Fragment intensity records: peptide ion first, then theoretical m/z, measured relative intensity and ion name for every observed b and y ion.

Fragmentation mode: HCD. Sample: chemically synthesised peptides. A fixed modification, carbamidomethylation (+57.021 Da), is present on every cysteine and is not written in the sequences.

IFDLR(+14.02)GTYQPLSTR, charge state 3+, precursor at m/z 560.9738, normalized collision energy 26
1. 175.119 : 1 = y1
2. 261.160 : 10 = b2
3. 276.167 : 1 = y2
4. 287.171 : 24 = y5++
5. 363.199 : 9 = y3
6. 376.187 : 3 = b3
7. 409.232 : 1 = b7++
8. 476.283 : 7 = y4
9. 490.764 : 3 = b8++
10. 554.793 : 8 = b9++
11. 573.336 : 100 = y5
12. 596.825 : 2 = y10++
13. 603.319 : 1 = b10++
14. 653.367 : 14 = y11++
15. 659.388 : 1 = b5
16. 701.394 : 6 = y6
17. 703.377 : 3 = b12++
18. 710.881 : 53 = y12++
19. 784.415 : 36 = y13++
20. 817.457 : 6 = b7
21. 864.457 : 1 = y7
22. 980.520 : 13 = b8
23. 1108.579 : 11 = b9

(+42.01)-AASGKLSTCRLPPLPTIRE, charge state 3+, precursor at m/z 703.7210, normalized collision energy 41
1. 148.060 : 3 = y1
2. 185.092 : 65 = b2
3. 272.124 : 9 = b3
4. 304.162 : 8 = y2
5. 417.246 : 8 = y3
6. 461.771 : 17 = y8++
7. 518.293 : 4 = y4
8. 537.772 : 9 = b10++
9. 570.325 : 6 = b6
10. 615.346 : 62 = y5
11. 676.379 : 9 = y11++
12. 726.903 : 13 = y12++
13. 728.430 : 5 = y6
14. 770.419 : 63 = y13++
15. 825.483 : 50 = y7
16. 826.961 : 89 = y14++
17. 891.009 : 9 = y15++
18. 919.519 : 33 = y16++
19. 922.536 : 100 = y8
20. 963.035 : 29 = y17++
21. 998.554 : 13 = y18++
22. 1035.620 : 22 = y9

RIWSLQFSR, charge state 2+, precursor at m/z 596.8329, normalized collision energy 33
1. 175.119 : 84 = y1
2. 262.151 : 11 = y2
3. 270.192 : 5 = b2
4. 409.219 : 11 = y3
5. 456.272 : 11 = b3
6. 537.278 : 11 = y4
7. 543.304 : 26 = b4
8. 650.362 : 16 = y5
9. 656.388 : 47 = b5
10. 737.394 : 42 = y6
11. 784.446 : 100 = b6
12. 923.473 : 100 = y7
13. 931.515 : 32 = b7
14. 1018.547 : 37 = b8
15. 1036.557 : 95 = y8

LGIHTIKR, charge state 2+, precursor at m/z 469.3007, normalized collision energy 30
1. 171.113 : 6 = b2
2. 175.119 : 33 = y1
3. 303.214 : 6 = y2
4. 327.706 : 100 = y5++
5. 384.248 : 21 = y6++
6. 412.759 : 60 = y7++
7. 416.298 : 17 = y3
8. 421.256 : 12 = b4
9. 517.346 : 68 = y4
10. 522.303 : 8 = b5
11. 635.388 : 3 = b6
12. 654.405 : 55 = y5
13. 763.482 : 2 = b7
14. 767.489 : 6 = y6
15. 824.510 : 11 = y7

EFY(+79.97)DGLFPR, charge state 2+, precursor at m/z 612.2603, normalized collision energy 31
1. 175.119 : 19 = y1
2. 272.172 : 100 = y2
3. 277.118 : 5 = b2
4. 419.240 : 77 = y3
5. 532.324 : 14 = y4
6. 547.739 : 13 = y8++
7. 589.346 : 54 = y5
8. 704.373 : 54 = y6
9. 947.402 : 50 = y7
10. 1094.471 : 3 = y8

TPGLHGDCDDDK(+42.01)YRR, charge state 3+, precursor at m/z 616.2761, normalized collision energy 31
1. 175.119 : 9 = y1
2. 199.108 : 10 = b2
3. 256.129 : 14 = b3
4. 332.698 : 22 = y4++
5. 369.213 : 4 = b4
6. 390.212 : 26 = y5++
7. 447.725 : 20 = y6++
8. 585.254 : 30 = y8++
9. 642.767 : 9 = y9++
10. 664.389 : 3 = y4
11. 671.278 : 66 = y10++
12. 739.807 : 100 = y11++
13. 779.416 : 3 = y5
14. 796.350 : 26 = y12++
15. 824.860 : 51 = y13++
16. 873.387 : 12 = y14++

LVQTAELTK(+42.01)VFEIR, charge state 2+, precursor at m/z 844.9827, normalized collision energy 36
1. 175.119 : 37 = y1
2. 213.160 : 28 = b2
3. 288.203 : 65 = y2
4. 341.218 : 22 = b3
5. 417.246 : 25 = y3
6. 442.266 : 7 = b4
7. 513.303 : 3 = b5
8. 564.314 : 44 = y4
9. 642.346 : 4 = b6
10. 663.382 : 47 = y5
11. 833.488 : 47 = y6
12. 934.536 : 100 = y7
13. 1047.620 : 82 = y8
14. 1176.662 : 97 = y9
15. 1247.699 : 79 = y10
16. 1348.747 : 79 = y11
17. 1476.806 : 21 = y12

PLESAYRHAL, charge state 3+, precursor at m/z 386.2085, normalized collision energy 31
1. 132.102 : 24 = y1
2. 203.139 : 11 = y2
3. 211.144 : 17 = b2
4. 340.198 : 13 = y3
5. 409.214 : 21 = b7++
6. 427.219 : 4 = b4
7. 473.741 : 7 = y8++
8. 477.743 : 5 = b8++
9. 496.299 : 14 = y4
10. 530.283 : 6 = y9++
11. 659.362 : 20 = y5
12. 730.399 : 25 = y6
13. 817.432 : 100 = y7
14. 946.474 : 32 = y8

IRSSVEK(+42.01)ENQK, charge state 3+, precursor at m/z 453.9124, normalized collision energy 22
1. 147.113 : 13 = y1
2. 222.632 : 3 = b4++
3. 259.632 : 2 = y4++
4. 270.192 : 6 = b2
5. 272.166 : 6 = b5++
6. 275.171 : 8 = y2
7. 336.687 : 21 = b6++
8. 344.685 : 42 = y5++
9. 389.214 : 39 = y3
10. 409.206 : 23 = y6++
11. 421.740 : 37 = b7++
12. 444.257 : 50 = b4
13. 458.740 : 2 = y7++
14. 486.261 : 11 = b8++
15. 518.257 : 82 = y4
16. 543.325 : 100 = b5
17. 607.312 : 8 = b10++
18. 672.367 : 36 = b6
19. 688.362 : 63 = y5
20. 817.405 : 34 = y6
21. 842.473 : 8 = b7

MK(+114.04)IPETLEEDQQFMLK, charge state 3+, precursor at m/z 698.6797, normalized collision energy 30
1. 147.113 : 58 = y1
2. 260.197 : 49 = y2
3. 374.186 : 35 = b2
4. 391.237 : 40 = y3
5. 407.710 : 18 = b6++
6. 464.252 : 5 = b7++
7. 487.270 : 100 = b3
8. 538.306 : 50 = y4
9. 666.364 : 25 = y5
10. 713.365 : 29 = b5
11. 794.423 : 30 = y6
12. 804.385 : 7 = y13++
13. 814.413 : 90 = b6
14. 852.401 : 4 = b13++
15. 909.450 : 66 = y7
16. 927.497 : 33 = b7
17. 1038.492 : 66 = y8
18. 1056.539 : 11 = b8
19. 1167.535 : 53 = y9
20. 1280.619 : 8 = y10

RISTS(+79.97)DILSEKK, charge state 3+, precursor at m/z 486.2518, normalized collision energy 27
1. 147.113 : 11 = y1
2. 246.145 : 4 = y4++
3. 270.192 : 2 = b2
4. 275.208 : 20 = y2
5. 302.687 : 27 = y5++
6. 357.224 : 3 = b3
7. 359.229 : 22 = y6++
8. 404.250 : 6 = y3
9. 416.742 : 2 = y7++
10. 458.272 : 5 = b4
11. 491.282 : 100 = y4
12. 604.366 : 75 = y5
13. 717.451 : 4 = y6
14. 740.297 : 18 = b6
15. 853.382 : 14 = b7

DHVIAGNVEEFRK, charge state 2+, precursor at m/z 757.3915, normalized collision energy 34
1. 147.113 : 11 = y1
2. 253.093 : 100 = b2
3. 303.214 : 2 = y2
4. 352.162 : 56 = b3
5. 354.177 : 1 = b7++
6. 450.282 : 4 = y3
7. 465.246 : 9 = b4
8. 536.283 : 3 = b5
9. 579.325 : 3 = y4
10. 699.878 : 3 = y12++
11. 707.347 : 1 = b7
12. 708.367 : 3 = y5
13. 807.436 : 2 = y6
14. 978.500 : 12 = y8
15. 1049.537 : 20 = y9
16. 1162.621 : 21 = y10
17. 1261.690 : 7 = y11

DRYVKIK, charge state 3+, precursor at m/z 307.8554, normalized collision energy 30
1. 147.113 : 51 = y1
2. 260.197 : 34 = y2
3. 272.135 : 100 = b2
4. 388.227 : 5 = b6++
5. 388.292 : 19 = y3
6. 435.199 : 66 = b3
7. 487.360 : 3 = y4
8. 534.267 : 19 = b4
9. 662.362 : 19 = b5

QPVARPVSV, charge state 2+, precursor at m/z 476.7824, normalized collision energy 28
1. 118.086 : 37 = y1
2. 205.118 : 88 = y2
3. 325.187 : 2 = b3
4. 364.227 : 2 = y7++
5. 401.239 : 14 = y4
6. 412.753 : 13 = y8++
7. 418.243 : 55 = b8++
8. 557.341 : 34 = y5
9. 628.378 : 87 = y6
10. 727.446 : 100 = y7
11. 824.499 : 5 = y8